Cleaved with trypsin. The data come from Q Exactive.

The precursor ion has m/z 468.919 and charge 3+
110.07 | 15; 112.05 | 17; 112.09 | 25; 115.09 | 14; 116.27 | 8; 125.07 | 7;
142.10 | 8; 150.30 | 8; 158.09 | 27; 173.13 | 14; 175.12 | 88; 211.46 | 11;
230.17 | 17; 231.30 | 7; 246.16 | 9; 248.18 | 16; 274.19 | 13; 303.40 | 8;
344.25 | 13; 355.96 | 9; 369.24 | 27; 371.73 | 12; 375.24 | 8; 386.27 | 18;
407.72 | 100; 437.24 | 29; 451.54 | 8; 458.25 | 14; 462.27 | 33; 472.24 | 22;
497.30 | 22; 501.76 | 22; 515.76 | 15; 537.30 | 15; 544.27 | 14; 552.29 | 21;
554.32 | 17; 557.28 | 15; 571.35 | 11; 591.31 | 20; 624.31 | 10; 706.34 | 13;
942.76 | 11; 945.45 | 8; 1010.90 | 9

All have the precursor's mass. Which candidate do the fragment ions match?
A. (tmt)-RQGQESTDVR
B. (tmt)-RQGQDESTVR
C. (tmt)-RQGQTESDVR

Option B. b and y ions matched: 6 for A, 11 for B and 5 for C.

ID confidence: 99%
Matched peaks: 175.12 y1; 274.19 y2; 375.24 y3; 462.27 y4; 591.31 y5; 706.34 y6; 386.27 b1; 571.35 b3; 407.72 b5^2+; 472.24 b6^2+; 515.76 b7^2+; 158.09 y1-NH3; 497.30 b2-NH3; 554.32 b3-NH3; 557.28 b8-H2O^2+; 112.09 imm(R-NH3); 230.17 whole tag